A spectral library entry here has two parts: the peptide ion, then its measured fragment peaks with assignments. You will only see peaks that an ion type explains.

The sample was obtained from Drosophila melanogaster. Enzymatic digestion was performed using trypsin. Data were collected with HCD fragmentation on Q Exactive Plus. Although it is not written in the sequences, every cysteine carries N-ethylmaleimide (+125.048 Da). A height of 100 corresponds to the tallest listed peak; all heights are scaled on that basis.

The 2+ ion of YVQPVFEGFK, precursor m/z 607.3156
951.494 (14)[y8+] 934.466 (38)[y8-NH3+] 933.479 (7)[y8-H2O+] 823.435 (97)[y7+] 726.381 (8)[y6+] 717.360 (5)[b6-NH3+] 627.313 (21)[y5+] 569.308 (7)[b5-H2O+] 480.246 (14)[y4+] 467.245 (50)[y8-H2O++]
462.237 (4)[y4-H2O+] 412.221 (7)[y7++] 391.197 (14)[b3+] 351.203 (20)[y3+] 334.138 (4)[internal FEG] 277.119 (4)[internal FE] 263.139 (36)[b2+] 235.144 (100)[a2+] 228.135 (8)[internal VQ] 197.128 (4)[internal PV]
169.134 (5)[internal PV-CO] 147.113 (13)[y1+] 136.076 (72)[imm(Y)] 130.087 (8)[y1-NH3+] 129.102 (24)[y1-H2O+] 120.081 (13)[imm(F)] 101.071 (67)[imm(Q)] 84.081 (10)[imm(K-NH3)] 84.045 (31)[imm(E-H2O)]
Confidence: confident, 99%

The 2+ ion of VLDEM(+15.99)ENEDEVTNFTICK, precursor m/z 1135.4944
1813.762 (17)[y14+] 1749.768 (8)[y14-CH4SO+] 1681.697 (5)[b14+] 1666.728 (34)[y13+] 1648.722 (7)[y13-H2O+] 1537.675 (37)[y12+] 1520.666 (8)[y12-NH3+] 1423.642 (34)[y11+] 1405.633 (9)[y11-H2O+] 1319.528 (5)[b11+]
1294.599 (44)[y10+] 1276.589 (5)[y10-H2O+] 1220.468 (11)[b10+] 1179.571 (28)[y9+] 1161.563 (5)[y9-H2O+] 1126.984 (16)[parent-NH3++] 1103.491 (16)[parent-CH4SO++] 1091.427 (6)[b9+] 1050.529 (34)[y8+] 976.395 (13)[b8+]
959.374 (8)[b8-NH3+] 951.462 (83)[y7+] 850.412 (39)[y6+] 847.348 (7)[b7+] 736.370 (28)[y5+] 733.307 (14)[b6+] 705.316 (5)[a6+] 604.265 (13)[b5+] 589.302 (63)[y4+] 540.268 (7)[b5-CH4SO+]
521.156 (10)[internal DEM(+15.99)E] 520.170 (6)[internal EM(+15.99)EN] 505.197 (8)[internal LDEM(+15.99)] 488.254 (34)[y3+] 457.229 (14)[b4+] 429.235 (6)[a4+] 406.128 (5)[internal EM(+15.99)E] 392.112 (22)[internal DEM(+15.99)] 375.170 (100)[y2+] 374.102 (6)[internal DEM(+15.99)-H2O]
357.159 (8)[y2-H2O+] 328.187 (23)[b3+] 277.086 (16)[internal EM(+15.99)] 259.075 (10)[internal EM(+15.99)-H2O] 245.077 (17)[internal DE] 244.093 (5)[internal EN] 229.119 (9)[internal LD] 213.160 (18)[b2+] 185.165 (25)[a2+]
Confidence: confident, 99%

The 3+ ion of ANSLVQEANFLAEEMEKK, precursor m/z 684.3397
1438.694 (41)[y12+] 1309.650 (47)[y11+] 1238.610 (44)[y10+] 977.496 (65)[y8+] 933.472 (70)[y16++] 889.954 (33)[y15++] 864.413 (90)[y7+] 833.411 (100)[y14++] 783.875 (69)[y13++] 775.366 (100)[y6-H2O+]
774.872 (77)[y13-H2O++] 719.852 (42)[y12++] 664.335 (31)[y5+] 655.329 (28)[y11++] 368.193 (34)[b4-H2O+] 357.177 (27)[internal VQE] 275.208 (27)[y2+] 273.120 (58)[b3+] 255.109 (70)[b3-H2O+] 186.087 (84)[b2+]
169.061 (36)[b2-NH3+] 147.113 (33)[y1+]
Confidence: confident, 99%

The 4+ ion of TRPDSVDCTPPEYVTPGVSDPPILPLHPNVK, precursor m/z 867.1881
1786.796 (12)[b15+] 1685.759 (7)[b14+] 1679.954 (6)[y16+] 1586.679 (8)[b13+] 1423.614 (20)[b12+] 1339.773 (5)[y12+] 1224.749 (78)[y11+] 1183.646 (15)[y22++] 1135.118 (7)[y21++] 1127.696 (16)[y10+]
1100.468 (72)[b9+] 1082.458 (26)[b9-H2O+] 1072.472 (14)[a9+] 1030.642 (4)[y9+] 999.419 (8)[b8+] 917.556 (16)[y8+] 893.902 (11)[b15++] 891.001 (27)[y17++] 843.375 (10)[b14++] 840.477 (51)[y16++]
804.473 (49)[y7+] 793.843 (18)[b13++] 789.765 (11)[y22+++ 13C] 789.435 (6)[y22+++] 771.363 (18)[b7+] 712.311 (9)[b12++] 687.335 (17)[internal PPEYVT] 656.341 (6)[b6+] 612.877 (100)[y11++] 599.264 (5)[b10++]
594.337 (10)[y5+] 586.287 (10)[internal PPEYV] 560.990 (14)[y16+++ 13C] 560.654 (12)[y16+++] 550.738 (5)[b9++] 487.219 (8)[internal PPEY] 470.237 (7)[b4+] 457.277 (24)[y4+] 456.209 (55)[internal PGVSD] 421.280 (4)[internal PPIL]
402.740 (15)[y7++] 390.167 (5)[internal PEY] 364.186 (5)[internal YVT] 341.182 (4)[internal PGVS] 324.156 (18)[internal PPE] 308.197 (5)[internal PPI] 258.156 (5)[b2+] 254.150 (6)[internal PGV]
Confidence: confident, 99%